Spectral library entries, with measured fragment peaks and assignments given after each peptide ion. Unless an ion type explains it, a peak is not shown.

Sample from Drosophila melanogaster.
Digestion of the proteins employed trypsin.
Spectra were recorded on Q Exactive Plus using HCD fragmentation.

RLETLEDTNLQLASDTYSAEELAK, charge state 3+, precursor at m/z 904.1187
187.1439:4 int TL-CO
197.1286:4 int TL-H2O
200.1393:5 y2-H2O
214.1551:6 int LQ-CO
215.1393:4 int TL
216.0982:5 int TN
217.0821:4 int DT
218.1500:9 y2
228.1345:4 int NL
242.1501:20 int LQ
243.1336:4 int LE
304.1141:6 int SDT
313.1869:5 int QLA
329.1821:3 int TNL
331.1249:4 int DTN
331.2343:10 y3
375.1516:3 int ASDT
387.1880:3 int LASD
399.2360:9 b3
444.2092:4 int DTNL
460.2767:11 y4
470.7393:8 b8-H2O^2
479.7467:9 b8^2
500.2839:5 b4
527.7625:16 b9-H2O^2
536.7666:18 b9^2
571.3096:3 y5-H2O
584.3044:6 b10-H2O^2
589.3209:13 y5
593.3094:74 b10^2
613.3680:22 b5
648.3342:9 b11-H2O^2
648.8279:21 b11-NH3^2
657.3391:21 b11^2
660.3577:16 y6
690.3389:5 y13-H2O^2
704.8754:6 b12-H2O^2
705.3705:12 b12-NH3^2
713.8803:28 b12^2
740.8911:4 b13-NH3^2
741.3911:6 b13-NH3^2 13C
742.4102:29 b6
747.3889:45 y7
754.3683:8 y14-H2O^2
857.4362:29 b7
892.4501:4 y8-H2O
900.9542:5 b16^2
910.4517:39 y8
940.4727:6 b8-H2O
958.4874:20 b8
1011.4990:35 y9
1054.5125:6 b9-H2O
1072.5267:97 b9
1108.5153:4 y10-H2O
1126.5269:36 y10
1157.6182:10 a10
1167.6034:4 b10-H2O
1185.6118:52 b10
1195.5490:15 y11-H2O
1213.5591:100 y11
1266.5857:18 y12-H2O
1284.5956:95 y12
1296.6387:5 b11-NH3
1313.6694:54 b11
1379.6654:10 y13-H2O
1397.6813:45 y13
1426.7582:13 b12
1497.7892:7 b13
1508.7166:9 y14-NH3
1525.7435:10 y14
1584.8213:4 b14
Probability: 99%

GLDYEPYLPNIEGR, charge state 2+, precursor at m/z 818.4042
136.0759:24 immonium Y
143.1181:8 a2
171.1130:9 b2
175.1192:12 y1
187.0718:3 int EG
201.1239:5 int LD-CO
212.1033:3 int PN
215.1394:4 int IE-CO
225.1235:2 int IE-H2O
228.1348:2 int NI
229.1185:2 int LD
232.1407:4 y2
233.1288:8 int PY-CO
243.1340:2 int IE
251.1030:12 int DY-CO
261.1234:7 int PY
265.1189:4 int YE-CO
279.0972:6 int DY
286.1399:18 b3
293.1137:8 int YE
374.2083:4 int PYL
408.1407:4 int DYE
421.2078:5 a4
449.2052:4 b4
529.7861:12 y9^2
550.2499:5 a5
560.2352:2 b5-H2O
578.2462:6 b5
685.3635:37 y6
798.4508:6 y7
951.4522:2 b8
961.5135:4 y8
1058.5634:100 y9
1169.5944:3 y10-H2O
1187.6071:11 y10
Probability: 99%

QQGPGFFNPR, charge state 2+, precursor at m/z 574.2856
84.0451:48 immonium Q-NH3
87.0560:37 immonium N
101.0715:54 a1
120.0812:61 immonium F
158.0927:10 y1-NH3
175.1192:56 y1
239.1139:36 b2-H2O
240.0980:29 b2-NH3
272.1717:38 y2
386.2146:21 y3
417.7170:42 y7^2
451.1944:13 b5-NH3
533.2831:32 y4
565.2806:100 prec-H2O^2
680.3510:17 y5
737.3744:25 y6
834.4232:25 y7
891.4500:70 y8
Probability: 99%

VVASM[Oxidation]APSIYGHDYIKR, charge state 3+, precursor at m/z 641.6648
136.0758:7 immonium Y
143.1183:3 int VA-CO
159.0764:5 int AS
171.1129:4 int VA
171.1493:100 a2
175.1192:15 y1
185.0924:3 int PS
191.0851:3 int M[Oxidation]A-CO
199.1442:56 b2
219.0799:4 int M[Oxidation]A
235.0746:9 int SM[Oxidation]
258.1448:2 int VAS
270.1812:11 b3
280.1657:2 int PSI-H2O
288.1016:7 int ASM[Oxidation]-H2O
298.1765:3 int PSI
303.2142:3 y2
306.1118:21 int ASM[Oxidation]
377.1494:10 int ASM[Oxidation]A
405.1793:2 int VASM[Oxidation]
416.2978:2 y3
444.7367:2 y7^2
526.2709:5 y8^2
551.9402:6 y14^3
575.2886:2 b6
575.6199:4 y15^3
579.3616:10 y4
582.8139:3 y9^2
626.3276:8 y10^2
665.8477:2 y11-H2O^2
666.3491:2 y11-H2O^2 13C
674.8545:85 y11^2
694.3870:5 y5
701.3677:3 y12-H2O^2
710.3729:47 y12^2
751.8909:6 y13-CH4SO^2
783.8904:16 y13^2
795.4081:9 y14-CH4SO^2
818.9010:2 y14-NH3^2
827.4061:31 y14^2
830.9260:30 y15-CH4SO^2
853.9193:11 y15-H2O^2
862.9248:93 y15^2
880.4598:4 y16-CH4SO^2
888.4683:19 y7
912.4606:7 y16^2
1051.5325:24 y8
1164.6140:4 y9
1251.6469:6 y10
1348.7009:31 y11
1419.7386:5 y12
Probability: 99%

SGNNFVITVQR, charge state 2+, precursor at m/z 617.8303
86.0971:50 immonium L/I
87.0560:18 immonium N
101.0714:9 immonium Q
117.0663:3 a2
120.0811:24 immonium F
145.0608:9 b2
158.0929:3 y1-NH3
173.1287:6 int TV-CO
175.1191:25 y1
183.1134:4 int TV-H2O
185.1650:19 int VI-CO
187.1443:4 int IT-CO
201.1235:5 int TV
213.1599:8 int VI
215.1390:5 int IT
229.0933:7 int NN
234.1235:3 int NF-CO
259.1035:9 b3
262.1188:4 int NF
286.1509:3 y2-NH3
303.1777:15 y2
345.1517:6 a4
356.1204:21 b4-NH3
373.1471:11 b4
376.1607:4 int NNF
385.2188:3 y3-NH3
402.2451:11 y3
492.2210:6 a5
502.2042:5 b5-H2O
503.1890:15 b5-NH3
503.2937:55 y4
520.2164:14 b5
602.2570:12 b6-NH3
609.3202:4 prec-NH3^2
715.3443:4 b7-NH3
715.4461:100 y6
862.5150:36 y7
976.5566:14 y8
Probability: 99%

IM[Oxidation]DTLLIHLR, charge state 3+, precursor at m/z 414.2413
86.0971:100 immonium L/I
110.0717:6 immonium H
175.1191:10 y1
187.1444:2 int TL-CO
189.0872:2 int DT-CO
197.1287:3 b2-CH4SO
199.0718:3 int DT-H2O
199.1806:7 int LL-CO
213.1348:6 y3^2
215.1396:1 int TL
217.0823:3 int DT
227.1754:3 int LL
251.1505:3 int IH
261.1273:2 b2
263.0698:7 int M[Oxidation]D
269.6764:3 y4^2
288.2032:9 y2
312.1552:5 b3-CH4SO
326.2191:3 y5^2
330.1663:3 int DTL
346.1074:2 int M[Oxidation]DT-H2O
364.1176:3 int M[Oxidation]DT
376.1535:1 b3
382.7606:3 y6^2
392.9082:8 prec-CH4SO^3
424.2811:1 y7-H2O^2
425.2620:19 y3
433.2847:3 y7^2
443.2500:2 int DTLL
459.1910:3 b4-H2O
477.2014:3 b4
490.7992:4 y8^2
526.2883:3 b5-CH4SO
532.3171:4 y9-CH4SO^2
538.3463:17 y4
562.2903:1 a5
564.3170:5 y9^2
564.8228:6 y9^2 13C
572.2754:1 b5-H2O
590.2855:3 b5
639.3690:1 b6-CH4SO
651.4308:15 y5
764.5148:7 y6
865.5598:4 y7
980.5872:2 y8
Probability: 99%